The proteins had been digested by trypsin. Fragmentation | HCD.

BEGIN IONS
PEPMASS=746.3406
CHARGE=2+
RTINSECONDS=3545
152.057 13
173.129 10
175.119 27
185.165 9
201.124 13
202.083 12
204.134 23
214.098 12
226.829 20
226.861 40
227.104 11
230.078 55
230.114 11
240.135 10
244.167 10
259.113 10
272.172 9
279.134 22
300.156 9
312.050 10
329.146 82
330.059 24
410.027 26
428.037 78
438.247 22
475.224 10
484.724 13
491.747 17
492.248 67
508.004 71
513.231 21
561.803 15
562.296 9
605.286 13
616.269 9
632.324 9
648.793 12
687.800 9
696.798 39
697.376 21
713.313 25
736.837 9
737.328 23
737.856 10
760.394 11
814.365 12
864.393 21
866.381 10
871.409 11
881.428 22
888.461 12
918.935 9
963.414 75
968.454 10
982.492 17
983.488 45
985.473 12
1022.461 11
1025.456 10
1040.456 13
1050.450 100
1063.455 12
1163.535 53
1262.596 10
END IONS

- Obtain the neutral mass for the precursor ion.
  Mass (neutral) 1490.667 Da, computed as (m/z − 1.00728) × 2.

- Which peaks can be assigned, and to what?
  - 175.12: y1
- 475.22: y4
- 737.33: y6
- 866.38: y7
- 963.41: y8
- 1050.45: y9
- 1163.54: y10
- 1262.60: y11
- 230.08: b2
- 329.15: b3
- 202.08: a2

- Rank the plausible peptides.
  NDVISPEFDENGR
Confidence in the match: near certain
Other possibilities: nothing close

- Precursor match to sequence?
  m/z (calc) = 746.3392; error = +1.9 ppm.